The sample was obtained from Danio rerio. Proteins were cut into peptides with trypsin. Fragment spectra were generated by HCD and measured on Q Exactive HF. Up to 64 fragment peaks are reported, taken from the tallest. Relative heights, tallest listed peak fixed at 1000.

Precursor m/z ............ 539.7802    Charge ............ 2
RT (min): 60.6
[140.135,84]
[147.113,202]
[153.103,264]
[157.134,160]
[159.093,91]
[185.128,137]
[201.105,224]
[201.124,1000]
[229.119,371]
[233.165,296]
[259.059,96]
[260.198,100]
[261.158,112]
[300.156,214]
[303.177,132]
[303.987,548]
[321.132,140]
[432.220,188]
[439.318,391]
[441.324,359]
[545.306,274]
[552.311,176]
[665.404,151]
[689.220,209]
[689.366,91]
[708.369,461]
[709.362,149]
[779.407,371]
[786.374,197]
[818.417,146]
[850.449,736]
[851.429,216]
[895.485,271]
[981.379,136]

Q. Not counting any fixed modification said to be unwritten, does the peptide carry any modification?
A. No reportable modification.

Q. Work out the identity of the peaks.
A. 157.134 is internal IA-CO; 185.128 is internal IA; 201.124 is a2; 229.119 is b2; 300.156 is b3; 303.177 is y2; 432.220 is y3; 545.306 is y4; 708.369 is y5; 779.407 is y6; 850.449 is y7

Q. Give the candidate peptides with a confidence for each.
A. DIAAYIEQR
Probability correct: 99%

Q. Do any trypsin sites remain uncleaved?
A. No.